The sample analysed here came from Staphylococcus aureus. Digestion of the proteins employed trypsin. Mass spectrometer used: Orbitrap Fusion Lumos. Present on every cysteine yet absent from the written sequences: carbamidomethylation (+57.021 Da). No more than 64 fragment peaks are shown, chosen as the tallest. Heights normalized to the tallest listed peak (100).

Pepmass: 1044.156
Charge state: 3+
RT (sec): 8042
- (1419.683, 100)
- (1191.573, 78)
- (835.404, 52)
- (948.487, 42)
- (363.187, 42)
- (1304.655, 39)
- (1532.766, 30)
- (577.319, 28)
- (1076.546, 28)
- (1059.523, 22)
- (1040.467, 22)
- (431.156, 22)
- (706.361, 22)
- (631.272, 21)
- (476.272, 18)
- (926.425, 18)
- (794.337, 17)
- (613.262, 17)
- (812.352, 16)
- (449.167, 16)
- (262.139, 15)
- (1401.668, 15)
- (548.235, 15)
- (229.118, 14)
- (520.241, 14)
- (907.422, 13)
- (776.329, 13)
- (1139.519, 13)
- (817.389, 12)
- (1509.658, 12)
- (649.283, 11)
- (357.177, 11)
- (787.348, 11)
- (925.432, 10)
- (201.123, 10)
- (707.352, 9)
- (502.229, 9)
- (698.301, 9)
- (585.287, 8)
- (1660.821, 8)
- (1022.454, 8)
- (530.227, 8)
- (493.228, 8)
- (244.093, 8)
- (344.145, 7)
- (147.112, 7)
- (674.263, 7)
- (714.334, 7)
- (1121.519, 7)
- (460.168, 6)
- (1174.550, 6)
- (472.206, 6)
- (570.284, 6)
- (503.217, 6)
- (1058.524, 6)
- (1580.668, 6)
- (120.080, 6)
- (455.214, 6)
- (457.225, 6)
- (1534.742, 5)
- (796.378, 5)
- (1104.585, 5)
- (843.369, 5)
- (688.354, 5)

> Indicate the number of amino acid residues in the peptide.
28 amino acid residues.

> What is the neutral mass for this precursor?
The m/z less the proton mass (1.00728), all multiplied by 3, is 3129.446 Da.

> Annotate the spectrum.
147.11 = y1, 262.14 = y2, 363.19 = y3, 476.27 = y4, 577.32 = y5, 706.36 = y6, 835.40 = y7, 948.49 = y8, 1076.55 = y9, 1191.57 = y10, 1304.66 = y11, 1419.68 = y12, 1532.77 = y13, 1660.82 = y15, 449.17 = b4, 548.24 = b5, 649.28 = b6, 812.35 = b7, 925.43 = b8, 1139.52 = b10, 688.35 = y6-18, 817.39 = y7-18, 1059.52 = y9-17, 1174.55 = y10-17, 1401.67 = y12-18, 431.16 = b4-18, 530.23 = b5-18, 631.27 = b6-18, 794.34 = b7-18, 907.42 = b8-18, 1022.45 = b9-18, 1121.52 = b10-18, 1580.67 = b15-18, 520.24 = a5, 201.12 = internal VT, 229.12 = internal LD, 244.09 = internal DQ, 344.15 = internal DLD, 357.18 = internal LDQ, 472.21 = internal DLDQ, 493.23 = internal TYLD, 120.08 = Imm-F

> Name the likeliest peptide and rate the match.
{"EGFDVTYLDVDDTGAIDLDQLEETITDK": "99%"}

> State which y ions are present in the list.
y1, y2, y3, y4, y5, y6, y7, y8, y9, y10, y11, y12, y13 and y15.

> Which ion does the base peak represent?
The signal at m/z 1419.683 is annotated y12: the last 12 residues (DLDQLEETITDK), charge 1+.